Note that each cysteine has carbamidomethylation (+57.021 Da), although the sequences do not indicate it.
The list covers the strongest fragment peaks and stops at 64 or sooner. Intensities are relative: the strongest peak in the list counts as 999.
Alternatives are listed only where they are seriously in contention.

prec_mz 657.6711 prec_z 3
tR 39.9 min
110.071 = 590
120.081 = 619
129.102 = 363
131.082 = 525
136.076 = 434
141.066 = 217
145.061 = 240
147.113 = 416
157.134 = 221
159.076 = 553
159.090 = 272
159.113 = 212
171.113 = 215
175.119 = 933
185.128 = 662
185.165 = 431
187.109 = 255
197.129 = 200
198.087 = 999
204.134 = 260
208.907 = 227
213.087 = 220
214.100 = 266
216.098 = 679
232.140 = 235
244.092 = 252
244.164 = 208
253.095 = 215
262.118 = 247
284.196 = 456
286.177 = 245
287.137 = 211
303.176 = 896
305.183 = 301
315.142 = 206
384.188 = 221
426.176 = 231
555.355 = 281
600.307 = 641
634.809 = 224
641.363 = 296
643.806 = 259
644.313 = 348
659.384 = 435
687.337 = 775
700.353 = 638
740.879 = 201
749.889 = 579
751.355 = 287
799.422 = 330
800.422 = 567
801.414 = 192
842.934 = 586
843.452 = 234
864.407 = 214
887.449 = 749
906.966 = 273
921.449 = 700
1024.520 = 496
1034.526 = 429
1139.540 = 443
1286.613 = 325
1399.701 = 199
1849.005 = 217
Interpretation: ASGASVVLFDHSLSPAQER
Probability: 0.99
Lower-ranked matches: n/a
Elemental formula: C85H135N25O29
Calculated monoisotopic mass: 1969.9858 Da
Share of listed intensity explained: 58%
Measured neutral mass: 1969.991 Da
Matched peaks:
110.071: imm. H
120.081: imm. F
131.082: a2
141.066: b2-H2O
145.061: internal-SG
159.076: b2
159.113: internal-SV-CO
175.119: y1
187.109: internal-SV
198.087: b3-H2O
216.098: b3
253.095: internal-DH
286.177: internal-SVV
287.137: b4
384.188: internal-SPAQ
600.307: y5
634.809: y11-H2O++
643.806: y11++
644.313: y11++ iso1
687.337: y6
700.353: y12++
740.879: y13-H2O++
749.889: y13++
799.422: y14++
800.422: y7
842.934: y15++
887.449: y8
906.966: y17++
1024.520: y9
1139.540: y10
1286.613: y11
1399.701: y12

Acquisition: The enzyme used for digestion was trypsin. Setup: Q Exactive, HCD.